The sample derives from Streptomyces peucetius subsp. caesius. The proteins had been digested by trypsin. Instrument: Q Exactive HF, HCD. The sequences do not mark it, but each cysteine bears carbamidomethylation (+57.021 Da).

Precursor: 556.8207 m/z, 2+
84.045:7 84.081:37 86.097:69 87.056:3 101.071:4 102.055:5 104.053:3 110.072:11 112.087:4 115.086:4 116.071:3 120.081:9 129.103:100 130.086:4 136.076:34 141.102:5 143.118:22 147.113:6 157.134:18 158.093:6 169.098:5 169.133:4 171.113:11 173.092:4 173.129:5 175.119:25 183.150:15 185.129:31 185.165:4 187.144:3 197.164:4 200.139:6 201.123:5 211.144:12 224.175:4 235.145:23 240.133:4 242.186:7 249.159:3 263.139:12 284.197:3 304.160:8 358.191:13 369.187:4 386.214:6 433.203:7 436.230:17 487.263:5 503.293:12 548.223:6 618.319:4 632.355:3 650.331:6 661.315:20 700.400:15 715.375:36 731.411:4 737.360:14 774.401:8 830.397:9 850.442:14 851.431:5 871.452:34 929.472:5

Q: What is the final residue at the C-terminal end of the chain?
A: That is arginine (R).

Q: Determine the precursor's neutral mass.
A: 1111.627 Da, found by subtracting 1.00728 from the m/z and multiplying the difference by 2.

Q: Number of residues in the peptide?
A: 9 residues in total.

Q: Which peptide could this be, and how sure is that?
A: KLPLIDEER
Confidence in the match: 99%

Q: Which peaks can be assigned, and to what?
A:
84.045  imm. E-H2O
84.081  imm. K-NH3
86.097  imm. L/I
102.055  imm. E
112.087  imm. R-NH3
158.093  y(1)-NH3
175.119  y(1)
224.175  b(2)-H2O
242.186  b(2)
304.160  y(2)
433.203  y(3)
436.230  y(7)^2
661.315  y(5)
774.401  y(6)
871.452  y(7)
Probably co-isolated: VYLSYTPGGR/2 at m/z 556.79, with b(2) 263.139, y(4) 386.214, y(5) 487.263, y(7) 737.360, y(8) 850.442